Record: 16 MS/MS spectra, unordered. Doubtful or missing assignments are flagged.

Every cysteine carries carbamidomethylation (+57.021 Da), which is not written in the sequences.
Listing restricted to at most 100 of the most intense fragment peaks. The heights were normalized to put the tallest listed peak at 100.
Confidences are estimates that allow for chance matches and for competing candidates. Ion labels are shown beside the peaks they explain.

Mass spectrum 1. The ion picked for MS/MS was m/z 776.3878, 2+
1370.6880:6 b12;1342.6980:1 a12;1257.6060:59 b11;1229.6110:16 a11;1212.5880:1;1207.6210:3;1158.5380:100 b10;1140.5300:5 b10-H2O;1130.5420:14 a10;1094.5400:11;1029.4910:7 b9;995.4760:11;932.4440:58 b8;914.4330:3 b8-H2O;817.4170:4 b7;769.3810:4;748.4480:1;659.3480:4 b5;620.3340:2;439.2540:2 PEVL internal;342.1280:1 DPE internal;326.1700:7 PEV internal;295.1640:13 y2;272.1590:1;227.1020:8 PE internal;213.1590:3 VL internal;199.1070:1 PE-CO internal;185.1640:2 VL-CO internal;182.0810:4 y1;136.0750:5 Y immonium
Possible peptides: {"YPRLEGTDPEVLY": "99%"}
Formula: C71H106N16O23 | Monoisotopic mass: 1550.7617 Da | Intensity explained: 90% | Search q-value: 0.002 | Order taken from the database: Y1-E5, G6-T7

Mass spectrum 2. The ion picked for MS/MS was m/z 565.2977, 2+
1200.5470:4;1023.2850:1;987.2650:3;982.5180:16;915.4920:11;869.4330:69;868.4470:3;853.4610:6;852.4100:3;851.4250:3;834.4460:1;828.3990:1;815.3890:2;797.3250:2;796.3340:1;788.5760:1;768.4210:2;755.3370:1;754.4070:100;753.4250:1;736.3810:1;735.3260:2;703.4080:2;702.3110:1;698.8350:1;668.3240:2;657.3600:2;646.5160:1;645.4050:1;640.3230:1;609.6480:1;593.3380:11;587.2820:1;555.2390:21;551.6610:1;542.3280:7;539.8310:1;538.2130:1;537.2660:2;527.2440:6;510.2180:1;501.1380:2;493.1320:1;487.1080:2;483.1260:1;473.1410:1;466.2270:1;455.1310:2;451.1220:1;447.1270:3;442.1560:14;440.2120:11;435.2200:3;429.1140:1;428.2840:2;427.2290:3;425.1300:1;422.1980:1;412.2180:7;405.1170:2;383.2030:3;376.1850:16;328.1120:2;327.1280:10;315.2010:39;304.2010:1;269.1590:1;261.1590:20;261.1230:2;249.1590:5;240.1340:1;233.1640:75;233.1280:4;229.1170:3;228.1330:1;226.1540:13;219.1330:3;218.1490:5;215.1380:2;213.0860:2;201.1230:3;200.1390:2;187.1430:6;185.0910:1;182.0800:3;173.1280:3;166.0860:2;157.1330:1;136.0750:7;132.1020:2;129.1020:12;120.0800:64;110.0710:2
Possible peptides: not identified

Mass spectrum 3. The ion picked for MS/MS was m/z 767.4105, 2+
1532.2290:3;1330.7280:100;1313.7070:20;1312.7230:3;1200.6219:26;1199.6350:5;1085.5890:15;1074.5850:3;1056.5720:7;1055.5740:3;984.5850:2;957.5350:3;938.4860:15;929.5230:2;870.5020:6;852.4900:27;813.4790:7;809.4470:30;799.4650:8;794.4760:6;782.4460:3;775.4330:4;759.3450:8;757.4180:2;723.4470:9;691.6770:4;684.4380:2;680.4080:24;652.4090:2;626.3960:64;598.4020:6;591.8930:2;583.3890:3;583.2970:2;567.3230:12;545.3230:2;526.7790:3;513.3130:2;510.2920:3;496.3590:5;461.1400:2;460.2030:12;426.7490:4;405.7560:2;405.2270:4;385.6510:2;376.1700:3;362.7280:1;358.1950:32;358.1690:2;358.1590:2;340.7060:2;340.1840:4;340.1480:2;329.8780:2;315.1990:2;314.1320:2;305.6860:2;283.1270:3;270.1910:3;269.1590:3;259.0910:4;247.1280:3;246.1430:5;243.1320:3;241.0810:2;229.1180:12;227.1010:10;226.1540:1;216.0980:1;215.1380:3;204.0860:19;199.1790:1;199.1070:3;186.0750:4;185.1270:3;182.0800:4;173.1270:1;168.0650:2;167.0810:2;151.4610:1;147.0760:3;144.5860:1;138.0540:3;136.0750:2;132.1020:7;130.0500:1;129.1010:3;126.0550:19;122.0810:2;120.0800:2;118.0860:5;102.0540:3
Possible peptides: no confident match

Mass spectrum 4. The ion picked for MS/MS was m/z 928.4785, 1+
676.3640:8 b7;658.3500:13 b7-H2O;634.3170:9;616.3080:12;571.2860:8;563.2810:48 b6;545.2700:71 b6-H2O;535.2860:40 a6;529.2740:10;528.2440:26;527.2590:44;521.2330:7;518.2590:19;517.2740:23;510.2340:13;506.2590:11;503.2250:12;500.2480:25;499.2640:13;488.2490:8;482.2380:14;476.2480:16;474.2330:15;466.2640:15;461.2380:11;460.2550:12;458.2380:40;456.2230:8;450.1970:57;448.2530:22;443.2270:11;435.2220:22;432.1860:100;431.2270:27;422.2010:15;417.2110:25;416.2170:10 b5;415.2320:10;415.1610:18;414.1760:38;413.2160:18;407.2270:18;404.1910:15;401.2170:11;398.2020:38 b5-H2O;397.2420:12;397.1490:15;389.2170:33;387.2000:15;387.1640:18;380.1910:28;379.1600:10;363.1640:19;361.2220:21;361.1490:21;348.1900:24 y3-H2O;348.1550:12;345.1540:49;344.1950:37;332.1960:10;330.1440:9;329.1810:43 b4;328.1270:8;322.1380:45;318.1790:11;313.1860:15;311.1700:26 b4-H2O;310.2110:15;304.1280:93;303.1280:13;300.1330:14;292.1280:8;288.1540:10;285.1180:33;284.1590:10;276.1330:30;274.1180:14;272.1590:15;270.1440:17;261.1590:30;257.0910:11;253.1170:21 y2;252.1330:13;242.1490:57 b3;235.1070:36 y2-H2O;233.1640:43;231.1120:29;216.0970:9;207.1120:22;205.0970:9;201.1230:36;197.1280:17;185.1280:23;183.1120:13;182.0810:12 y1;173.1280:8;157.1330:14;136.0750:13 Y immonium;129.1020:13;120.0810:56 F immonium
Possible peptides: {"GAISSFIAY": "70%", "QLFSSLFS": "25%"}
Another sequence also explains some of the peaks.

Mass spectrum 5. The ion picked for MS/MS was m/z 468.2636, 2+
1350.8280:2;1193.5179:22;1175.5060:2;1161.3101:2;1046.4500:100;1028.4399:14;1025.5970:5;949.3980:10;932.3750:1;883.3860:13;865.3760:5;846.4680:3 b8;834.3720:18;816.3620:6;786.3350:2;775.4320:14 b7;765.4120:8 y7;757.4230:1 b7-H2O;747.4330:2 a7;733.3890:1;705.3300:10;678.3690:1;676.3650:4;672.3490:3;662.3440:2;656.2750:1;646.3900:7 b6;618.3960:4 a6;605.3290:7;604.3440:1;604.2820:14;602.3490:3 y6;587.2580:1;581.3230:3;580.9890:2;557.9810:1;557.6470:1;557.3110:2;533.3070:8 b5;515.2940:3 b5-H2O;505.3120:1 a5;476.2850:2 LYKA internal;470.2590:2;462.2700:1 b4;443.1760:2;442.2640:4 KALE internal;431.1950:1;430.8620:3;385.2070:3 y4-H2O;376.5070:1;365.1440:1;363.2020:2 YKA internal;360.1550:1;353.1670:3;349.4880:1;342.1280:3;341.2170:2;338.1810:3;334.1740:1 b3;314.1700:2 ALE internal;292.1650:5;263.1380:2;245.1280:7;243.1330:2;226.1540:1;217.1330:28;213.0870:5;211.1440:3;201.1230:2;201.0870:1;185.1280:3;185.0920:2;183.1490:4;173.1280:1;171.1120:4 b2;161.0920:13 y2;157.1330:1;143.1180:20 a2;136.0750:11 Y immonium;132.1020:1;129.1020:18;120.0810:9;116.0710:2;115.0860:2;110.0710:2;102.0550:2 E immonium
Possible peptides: {"GLYKALEAA": "98%"}
Formula: C43H70N10O13 | Monoisotopic mass: 934.5124 Da | Intensity explained: 24% | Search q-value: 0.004 | Order taken from the database: G1-L2

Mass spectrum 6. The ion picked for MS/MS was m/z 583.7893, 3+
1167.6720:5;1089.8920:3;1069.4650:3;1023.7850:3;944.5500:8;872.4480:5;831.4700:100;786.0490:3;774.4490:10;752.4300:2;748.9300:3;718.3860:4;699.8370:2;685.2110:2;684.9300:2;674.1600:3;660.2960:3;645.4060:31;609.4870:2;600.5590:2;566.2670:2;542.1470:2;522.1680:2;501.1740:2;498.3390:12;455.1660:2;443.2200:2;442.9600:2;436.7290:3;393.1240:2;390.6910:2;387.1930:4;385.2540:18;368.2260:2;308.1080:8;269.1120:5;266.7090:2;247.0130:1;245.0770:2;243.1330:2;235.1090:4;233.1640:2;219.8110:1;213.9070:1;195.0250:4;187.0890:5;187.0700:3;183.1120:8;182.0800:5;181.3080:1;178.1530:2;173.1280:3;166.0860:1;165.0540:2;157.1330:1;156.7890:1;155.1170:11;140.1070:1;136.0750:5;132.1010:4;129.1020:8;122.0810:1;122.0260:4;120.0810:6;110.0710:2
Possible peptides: no reliable match

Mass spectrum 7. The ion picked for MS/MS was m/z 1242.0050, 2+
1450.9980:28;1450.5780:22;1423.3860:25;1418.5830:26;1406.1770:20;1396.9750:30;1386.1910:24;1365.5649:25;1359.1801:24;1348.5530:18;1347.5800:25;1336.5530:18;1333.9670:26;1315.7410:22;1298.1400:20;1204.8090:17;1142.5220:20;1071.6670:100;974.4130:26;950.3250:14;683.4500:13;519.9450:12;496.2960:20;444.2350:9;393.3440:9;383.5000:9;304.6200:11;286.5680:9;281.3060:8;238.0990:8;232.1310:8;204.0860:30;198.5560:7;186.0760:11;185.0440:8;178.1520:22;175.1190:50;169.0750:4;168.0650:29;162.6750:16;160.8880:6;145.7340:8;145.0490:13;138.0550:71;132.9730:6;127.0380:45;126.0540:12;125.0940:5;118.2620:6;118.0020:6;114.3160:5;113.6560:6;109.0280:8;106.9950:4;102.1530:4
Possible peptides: no peptide assigned

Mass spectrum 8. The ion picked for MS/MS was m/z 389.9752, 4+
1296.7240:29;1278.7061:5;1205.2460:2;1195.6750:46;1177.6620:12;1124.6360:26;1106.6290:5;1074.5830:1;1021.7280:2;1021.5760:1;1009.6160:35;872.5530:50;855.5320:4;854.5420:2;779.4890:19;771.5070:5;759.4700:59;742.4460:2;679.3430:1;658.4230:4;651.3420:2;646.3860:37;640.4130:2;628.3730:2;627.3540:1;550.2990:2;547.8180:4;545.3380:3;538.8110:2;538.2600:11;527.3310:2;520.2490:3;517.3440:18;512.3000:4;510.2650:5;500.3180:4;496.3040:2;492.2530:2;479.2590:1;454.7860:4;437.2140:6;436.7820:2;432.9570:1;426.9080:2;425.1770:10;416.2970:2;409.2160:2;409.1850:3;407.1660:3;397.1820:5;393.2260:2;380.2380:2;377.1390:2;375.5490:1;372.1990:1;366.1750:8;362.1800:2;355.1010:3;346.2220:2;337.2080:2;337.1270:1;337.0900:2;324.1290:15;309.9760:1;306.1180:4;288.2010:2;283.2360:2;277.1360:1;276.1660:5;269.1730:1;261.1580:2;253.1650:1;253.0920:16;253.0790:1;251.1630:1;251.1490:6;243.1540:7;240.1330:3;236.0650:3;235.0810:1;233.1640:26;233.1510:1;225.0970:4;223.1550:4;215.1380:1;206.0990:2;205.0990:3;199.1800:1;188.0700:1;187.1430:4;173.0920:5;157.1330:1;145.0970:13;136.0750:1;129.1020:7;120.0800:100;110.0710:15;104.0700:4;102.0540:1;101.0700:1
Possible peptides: unassigned

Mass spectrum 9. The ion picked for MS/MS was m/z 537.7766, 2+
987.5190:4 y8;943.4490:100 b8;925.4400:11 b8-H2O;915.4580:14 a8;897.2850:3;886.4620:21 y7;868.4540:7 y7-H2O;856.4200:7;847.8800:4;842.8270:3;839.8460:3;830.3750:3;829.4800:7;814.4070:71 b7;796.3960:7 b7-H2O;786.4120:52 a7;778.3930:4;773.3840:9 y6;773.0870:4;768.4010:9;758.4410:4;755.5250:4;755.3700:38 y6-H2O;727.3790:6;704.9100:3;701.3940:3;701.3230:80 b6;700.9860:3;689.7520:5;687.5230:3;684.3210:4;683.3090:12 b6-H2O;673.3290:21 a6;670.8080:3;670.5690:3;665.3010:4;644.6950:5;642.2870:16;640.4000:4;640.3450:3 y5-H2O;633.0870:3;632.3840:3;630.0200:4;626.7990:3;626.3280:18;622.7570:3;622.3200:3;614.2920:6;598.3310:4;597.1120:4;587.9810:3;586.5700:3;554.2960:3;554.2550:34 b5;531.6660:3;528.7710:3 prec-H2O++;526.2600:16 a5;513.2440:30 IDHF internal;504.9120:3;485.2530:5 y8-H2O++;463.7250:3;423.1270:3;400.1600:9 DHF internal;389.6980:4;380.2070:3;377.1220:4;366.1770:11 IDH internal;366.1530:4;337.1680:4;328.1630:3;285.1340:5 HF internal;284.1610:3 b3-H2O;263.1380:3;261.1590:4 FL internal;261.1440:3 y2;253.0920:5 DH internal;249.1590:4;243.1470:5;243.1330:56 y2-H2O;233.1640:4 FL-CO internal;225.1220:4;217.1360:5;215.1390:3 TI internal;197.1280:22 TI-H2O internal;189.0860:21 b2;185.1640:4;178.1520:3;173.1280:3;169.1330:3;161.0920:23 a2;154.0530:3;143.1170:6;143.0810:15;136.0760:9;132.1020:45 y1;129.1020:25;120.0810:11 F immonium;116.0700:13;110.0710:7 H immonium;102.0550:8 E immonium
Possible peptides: {"STIDHFLEI": "98%"}
Formula: C49H75N11O16 | Monoisotopic mass: 1073.5393 Da | Intensity explained: 72% | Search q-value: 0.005 | Order taken from the database: D4-H5

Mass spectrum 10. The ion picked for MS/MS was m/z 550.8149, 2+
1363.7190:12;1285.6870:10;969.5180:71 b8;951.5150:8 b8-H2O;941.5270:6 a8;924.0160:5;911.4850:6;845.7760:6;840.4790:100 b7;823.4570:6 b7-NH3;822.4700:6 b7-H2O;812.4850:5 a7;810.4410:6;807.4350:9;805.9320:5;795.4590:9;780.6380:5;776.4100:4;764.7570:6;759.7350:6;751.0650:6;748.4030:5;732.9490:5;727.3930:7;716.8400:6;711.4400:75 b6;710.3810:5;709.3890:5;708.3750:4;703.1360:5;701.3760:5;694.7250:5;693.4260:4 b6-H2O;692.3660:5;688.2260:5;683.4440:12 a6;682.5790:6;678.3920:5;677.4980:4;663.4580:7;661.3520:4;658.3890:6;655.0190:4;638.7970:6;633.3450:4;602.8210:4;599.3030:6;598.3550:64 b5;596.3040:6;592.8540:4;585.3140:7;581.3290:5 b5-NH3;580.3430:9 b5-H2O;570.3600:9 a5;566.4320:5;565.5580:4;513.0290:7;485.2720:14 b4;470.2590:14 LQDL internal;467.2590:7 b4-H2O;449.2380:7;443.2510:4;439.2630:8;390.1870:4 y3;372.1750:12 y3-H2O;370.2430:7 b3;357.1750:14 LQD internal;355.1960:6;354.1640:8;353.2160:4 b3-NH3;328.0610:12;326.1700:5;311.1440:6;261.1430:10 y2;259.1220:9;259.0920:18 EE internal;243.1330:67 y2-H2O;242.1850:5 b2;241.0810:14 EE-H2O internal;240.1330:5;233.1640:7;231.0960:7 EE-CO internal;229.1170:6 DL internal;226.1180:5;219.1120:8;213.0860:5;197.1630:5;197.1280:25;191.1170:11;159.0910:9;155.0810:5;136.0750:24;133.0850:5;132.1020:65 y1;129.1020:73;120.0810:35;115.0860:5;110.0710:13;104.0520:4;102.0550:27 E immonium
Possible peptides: {"KLQDLIEEI": "98%"}
Formula: C49H85N11O17 | Monoisotopic mass: 1099.6125 Da | Intensity explained: 55% | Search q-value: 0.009 | Order taken from the database: K1-L2

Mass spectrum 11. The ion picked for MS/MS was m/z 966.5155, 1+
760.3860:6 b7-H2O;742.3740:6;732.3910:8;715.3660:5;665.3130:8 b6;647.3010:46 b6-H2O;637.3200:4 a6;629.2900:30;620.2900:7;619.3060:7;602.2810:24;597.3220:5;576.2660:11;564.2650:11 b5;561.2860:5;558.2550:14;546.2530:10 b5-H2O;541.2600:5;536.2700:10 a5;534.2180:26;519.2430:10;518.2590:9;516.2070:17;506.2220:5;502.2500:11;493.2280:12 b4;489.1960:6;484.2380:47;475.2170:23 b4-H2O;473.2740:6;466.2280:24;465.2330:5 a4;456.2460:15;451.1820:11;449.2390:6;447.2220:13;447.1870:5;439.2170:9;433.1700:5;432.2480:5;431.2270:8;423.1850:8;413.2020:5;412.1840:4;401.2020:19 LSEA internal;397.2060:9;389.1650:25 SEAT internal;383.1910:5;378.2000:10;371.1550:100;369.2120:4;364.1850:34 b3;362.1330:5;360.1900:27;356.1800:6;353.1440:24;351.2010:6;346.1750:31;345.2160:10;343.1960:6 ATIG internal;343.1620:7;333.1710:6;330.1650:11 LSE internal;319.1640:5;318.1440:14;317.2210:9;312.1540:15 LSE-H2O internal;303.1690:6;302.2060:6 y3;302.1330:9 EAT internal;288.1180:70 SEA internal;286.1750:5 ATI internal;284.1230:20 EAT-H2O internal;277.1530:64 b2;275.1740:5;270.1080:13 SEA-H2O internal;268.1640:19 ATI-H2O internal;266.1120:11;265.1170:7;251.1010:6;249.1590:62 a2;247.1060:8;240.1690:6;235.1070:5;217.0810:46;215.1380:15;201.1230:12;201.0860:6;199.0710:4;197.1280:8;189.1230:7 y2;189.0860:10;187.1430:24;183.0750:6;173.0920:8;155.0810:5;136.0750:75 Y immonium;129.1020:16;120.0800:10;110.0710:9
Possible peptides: {"YLSEATIGL": "95%"}
Formula: C44H71N9O15 | Monoisotopic mass: 965.5070 Da | Intensity explained: 40% | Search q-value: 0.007 | Order taken from the database: Y1-L2, G8-L9

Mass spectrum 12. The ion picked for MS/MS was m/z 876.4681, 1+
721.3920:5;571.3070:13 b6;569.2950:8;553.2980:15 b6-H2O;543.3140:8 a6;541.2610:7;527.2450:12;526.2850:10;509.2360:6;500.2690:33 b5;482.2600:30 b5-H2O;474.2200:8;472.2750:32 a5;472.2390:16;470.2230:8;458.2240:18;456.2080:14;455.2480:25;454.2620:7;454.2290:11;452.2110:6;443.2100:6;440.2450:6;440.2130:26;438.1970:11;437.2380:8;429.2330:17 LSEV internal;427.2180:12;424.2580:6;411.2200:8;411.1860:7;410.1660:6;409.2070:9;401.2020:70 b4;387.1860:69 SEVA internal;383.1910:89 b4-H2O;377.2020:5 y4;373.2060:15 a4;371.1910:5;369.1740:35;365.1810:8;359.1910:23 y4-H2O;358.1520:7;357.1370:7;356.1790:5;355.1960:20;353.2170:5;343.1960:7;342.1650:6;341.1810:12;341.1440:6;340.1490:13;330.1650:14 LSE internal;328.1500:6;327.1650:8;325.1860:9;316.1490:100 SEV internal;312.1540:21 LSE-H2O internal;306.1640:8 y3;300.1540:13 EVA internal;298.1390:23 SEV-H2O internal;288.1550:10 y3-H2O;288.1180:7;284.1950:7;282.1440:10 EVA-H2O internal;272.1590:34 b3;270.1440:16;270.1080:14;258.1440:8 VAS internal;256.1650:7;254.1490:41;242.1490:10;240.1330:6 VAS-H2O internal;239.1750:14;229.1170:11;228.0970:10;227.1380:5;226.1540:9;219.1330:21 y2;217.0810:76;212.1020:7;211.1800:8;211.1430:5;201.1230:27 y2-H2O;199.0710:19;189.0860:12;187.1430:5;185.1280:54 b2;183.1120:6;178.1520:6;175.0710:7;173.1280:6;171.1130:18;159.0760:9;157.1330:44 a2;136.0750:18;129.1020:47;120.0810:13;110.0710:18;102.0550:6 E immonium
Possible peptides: {"ALSEVASSL": "50%", "LGTDIASVT": "45%"}
Another sequence also explains some of the peaks.

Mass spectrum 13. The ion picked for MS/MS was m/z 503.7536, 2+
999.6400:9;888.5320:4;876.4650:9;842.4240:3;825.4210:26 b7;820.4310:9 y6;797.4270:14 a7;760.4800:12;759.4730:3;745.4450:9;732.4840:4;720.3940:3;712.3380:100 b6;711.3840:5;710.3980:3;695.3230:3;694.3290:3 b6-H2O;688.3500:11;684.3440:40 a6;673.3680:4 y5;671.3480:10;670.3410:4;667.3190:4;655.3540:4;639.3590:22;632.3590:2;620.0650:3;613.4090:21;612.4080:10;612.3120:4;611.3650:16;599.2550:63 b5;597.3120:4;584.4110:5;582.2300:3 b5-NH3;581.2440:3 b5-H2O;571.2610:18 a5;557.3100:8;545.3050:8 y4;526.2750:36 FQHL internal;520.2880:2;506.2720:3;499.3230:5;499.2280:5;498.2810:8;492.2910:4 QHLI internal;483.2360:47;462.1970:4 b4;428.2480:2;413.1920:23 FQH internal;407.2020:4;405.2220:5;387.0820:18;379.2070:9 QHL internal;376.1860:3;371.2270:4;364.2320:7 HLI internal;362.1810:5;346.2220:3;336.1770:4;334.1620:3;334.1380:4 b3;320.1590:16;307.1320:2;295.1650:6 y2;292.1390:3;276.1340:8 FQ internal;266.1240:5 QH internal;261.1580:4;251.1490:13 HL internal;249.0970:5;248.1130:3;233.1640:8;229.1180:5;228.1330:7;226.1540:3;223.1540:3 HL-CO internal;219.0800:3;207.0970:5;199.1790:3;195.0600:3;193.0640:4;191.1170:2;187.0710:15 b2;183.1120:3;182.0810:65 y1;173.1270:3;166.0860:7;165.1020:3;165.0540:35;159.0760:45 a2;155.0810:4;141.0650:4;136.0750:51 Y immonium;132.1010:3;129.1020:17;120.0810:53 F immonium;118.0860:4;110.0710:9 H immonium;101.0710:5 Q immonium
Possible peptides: {"DAFQHLIY": "95%"}
Formula: C48H67N11O13 | Monoisotopic mass: 1005.4920 Da | Intensity explained: 58% | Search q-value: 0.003 | Order taken from the database: D1-A2

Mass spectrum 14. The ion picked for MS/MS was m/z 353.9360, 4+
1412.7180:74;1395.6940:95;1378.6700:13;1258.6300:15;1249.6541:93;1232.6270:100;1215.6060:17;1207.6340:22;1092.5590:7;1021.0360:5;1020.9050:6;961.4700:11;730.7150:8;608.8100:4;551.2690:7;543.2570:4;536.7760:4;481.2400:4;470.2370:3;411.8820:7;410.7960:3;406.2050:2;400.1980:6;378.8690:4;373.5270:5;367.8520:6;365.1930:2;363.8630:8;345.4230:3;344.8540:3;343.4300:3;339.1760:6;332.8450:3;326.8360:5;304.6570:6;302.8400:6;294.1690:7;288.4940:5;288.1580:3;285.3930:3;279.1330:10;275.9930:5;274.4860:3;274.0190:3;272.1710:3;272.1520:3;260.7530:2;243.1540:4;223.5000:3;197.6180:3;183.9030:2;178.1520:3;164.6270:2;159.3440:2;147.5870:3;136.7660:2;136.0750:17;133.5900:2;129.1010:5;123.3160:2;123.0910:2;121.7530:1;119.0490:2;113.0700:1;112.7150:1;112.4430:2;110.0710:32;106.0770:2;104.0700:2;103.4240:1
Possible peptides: no peptide assigned

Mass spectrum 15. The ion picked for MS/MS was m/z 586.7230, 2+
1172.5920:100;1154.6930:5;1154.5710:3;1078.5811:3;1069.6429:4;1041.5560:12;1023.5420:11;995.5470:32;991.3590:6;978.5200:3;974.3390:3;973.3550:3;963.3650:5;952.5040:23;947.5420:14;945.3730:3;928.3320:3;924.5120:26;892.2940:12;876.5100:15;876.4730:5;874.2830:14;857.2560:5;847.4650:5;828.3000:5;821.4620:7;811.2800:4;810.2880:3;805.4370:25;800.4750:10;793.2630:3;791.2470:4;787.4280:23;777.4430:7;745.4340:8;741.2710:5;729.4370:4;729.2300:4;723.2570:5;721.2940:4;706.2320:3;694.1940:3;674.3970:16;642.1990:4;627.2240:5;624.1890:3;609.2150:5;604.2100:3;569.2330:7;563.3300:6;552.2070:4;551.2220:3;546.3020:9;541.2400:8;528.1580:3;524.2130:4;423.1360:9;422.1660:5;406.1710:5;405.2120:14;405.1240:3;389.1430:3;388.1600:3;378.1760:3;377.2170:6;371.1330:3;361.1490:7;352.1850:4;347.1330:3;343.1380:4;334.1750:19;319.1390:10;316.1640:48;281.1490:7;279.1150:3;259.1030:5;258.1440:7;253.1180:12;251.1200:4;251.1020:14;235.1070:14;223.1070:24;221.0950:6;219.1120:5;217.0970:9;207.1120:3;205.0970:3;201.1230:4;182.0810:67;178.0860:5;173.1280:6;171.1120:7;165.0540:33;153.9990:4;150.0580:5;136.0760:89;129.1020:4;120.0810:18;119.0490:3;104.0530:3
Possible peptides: no peptide assigned

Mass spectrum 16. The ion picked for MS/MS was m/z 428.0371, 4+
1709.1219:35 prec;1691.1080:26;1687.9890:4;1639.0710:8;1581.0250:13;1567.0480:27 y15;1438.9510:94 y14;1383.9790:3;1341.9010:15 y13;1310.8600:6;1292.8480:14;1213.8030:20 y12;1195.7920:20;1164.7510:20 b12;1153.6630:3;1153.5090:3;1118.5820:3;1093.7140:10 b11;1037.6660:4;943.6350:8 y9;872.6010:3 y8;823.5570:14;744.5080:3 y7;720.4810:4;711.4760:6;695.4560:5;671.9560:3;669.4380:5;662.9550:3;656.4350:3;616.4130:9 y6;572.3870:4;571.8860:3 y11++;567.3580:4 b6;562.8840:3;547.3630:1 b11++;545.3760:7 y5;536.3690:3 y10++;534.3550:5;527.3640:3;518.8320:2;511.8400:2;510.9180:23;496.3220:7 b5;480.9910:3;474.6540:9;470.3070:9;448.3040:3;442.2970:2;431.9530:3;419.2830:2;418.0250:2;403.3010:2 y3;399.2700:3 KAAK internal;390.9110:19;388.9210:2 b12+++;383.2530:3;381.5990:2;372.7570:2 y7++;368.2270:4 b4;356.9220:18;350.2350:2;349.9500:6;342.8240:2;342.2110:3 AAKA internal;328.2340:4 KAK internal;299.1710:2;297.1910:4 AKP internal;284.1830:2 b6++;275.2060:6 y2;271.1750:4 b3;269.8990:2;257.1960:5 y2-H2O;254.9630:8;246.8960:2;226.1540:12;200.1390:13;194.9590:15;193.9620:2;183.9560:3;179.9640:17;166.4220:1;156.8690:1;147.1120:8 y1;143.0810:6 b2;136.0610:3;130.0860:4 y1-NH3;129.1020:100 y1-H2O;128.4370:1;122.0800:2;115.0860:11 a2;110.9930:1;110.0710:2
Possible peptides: {"AAKPKAAKAKKAAAKKK": "99%"}
Formula: C77H145N25O18 | Monoisotopic mass: 1708.1199 Da | Intensity explained: 55% | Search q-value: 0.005 | Order taken from the database: none

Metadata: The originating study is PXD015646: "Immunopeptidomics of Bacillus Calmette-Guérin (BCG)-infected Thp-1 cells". The analysis was done without digesting the sample with a protease. For these measurements the instrument was Orbitrap Fusion Lumos.